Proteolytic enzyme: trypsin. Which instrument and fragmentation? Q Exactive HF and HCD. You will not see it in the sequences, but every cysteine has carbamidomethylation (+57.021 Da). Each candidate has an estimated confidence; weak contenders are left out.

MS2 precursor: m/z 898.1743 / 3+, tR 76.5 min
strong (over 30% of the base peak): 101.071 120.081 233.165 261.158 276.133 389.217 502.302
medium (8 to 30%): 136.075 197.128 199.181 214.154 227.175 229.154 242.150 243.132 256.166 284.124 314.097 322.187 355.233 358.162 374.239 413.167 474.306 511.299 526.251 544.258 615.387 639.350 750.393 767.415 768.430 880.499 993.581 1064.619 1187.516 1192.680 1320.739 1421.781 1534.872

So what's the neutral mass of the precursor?
The m/z less the proton mass (1.00728), all multiplied by 3, is 2691.501 Da.

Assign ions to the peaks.
mz,ion
101.071,immonium Q
120.081,immonium F
199.181,LI-CO internal
214.154,QL-CO internal
227.175,LI internal
233.165,a2
242.150,QL internal
243.132,IE internal
261.158,b2
276.133,FQ internal
355.233,QLI internal
358.162,IED internal
374.239,y3
389.217,b3
474.306,a4
502.302,b4
511.299,y4
615.387,b5
639.350,y5
750.393,y6-NH3
767.415,y6
880.499,y7
993.581,y8
1064.619,y9
1192.680,y10
1320.739,y11
1421.781,y12
1534.872,y13

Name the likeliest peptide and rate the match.
LFQLIIEDSVLTQQALLQQHLNK
Chance of being right: 99%

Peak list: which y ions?
y3, y4, y5, y6, y7, y8, y9, y10, y11, y12 and y13.

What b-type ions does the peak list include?
b2, b3, b4 and b5.

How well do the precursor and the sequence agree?
Calc. m/z 898.1726, error +1.9 ppm.